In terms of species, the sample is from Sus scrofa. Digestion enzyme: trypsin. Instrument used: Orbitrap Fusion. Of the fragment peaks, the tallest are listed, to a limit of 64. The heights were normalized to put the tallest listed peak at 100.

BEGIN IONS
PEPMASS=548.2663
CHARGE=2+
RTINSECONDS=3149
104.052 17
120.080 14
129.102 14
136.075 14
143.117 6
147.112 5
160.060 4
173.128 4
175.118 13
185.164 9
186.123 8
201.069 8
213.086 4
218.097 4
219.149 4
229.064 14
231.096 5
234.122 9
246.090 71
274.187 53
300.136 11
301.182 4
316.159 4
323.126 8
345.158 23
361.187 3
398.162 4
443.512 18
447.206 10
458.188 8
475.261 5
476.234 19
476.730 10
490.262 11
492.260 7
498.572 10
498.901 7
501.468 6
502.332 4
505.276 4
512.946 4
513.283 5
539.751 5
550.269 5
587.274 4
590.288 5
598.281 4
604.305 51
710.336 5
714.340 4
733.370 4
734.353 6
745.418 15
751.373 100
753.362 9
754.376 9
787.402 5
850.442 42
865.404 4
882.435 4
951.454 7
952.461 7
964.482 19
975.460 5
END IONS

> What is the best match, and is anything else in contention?
MNVFNTDVR
Est. probability: 99%

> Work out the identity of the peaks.
104.052 -> imm M, 120.080 -> imm F, 175.118 -> y1, 218.097 -> a2, 229.064 -> b2-NH3, 246.090 -> b2, 274.187 -> y2, 345.158 -> b3, 361.187 -> int(NVF), 490.262 -> y4, 539.751 -> precursor-NH3 2+, 587.274 -> y5-NH3, 604.305 -> y5, 733.370 -> y6-H2O, 734.353 -> y6-NH3, 751.373 -> y6, 850.442 -> y7, 964.482 -> y8

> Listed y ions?
y1, y2, y4, y5, y6, y7 and y8.

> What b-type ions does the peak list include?
b2 and b3.

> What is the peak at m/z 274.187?
m/z 274.187 is identified as y2, representing the last 2 residues (VR), charge 1+.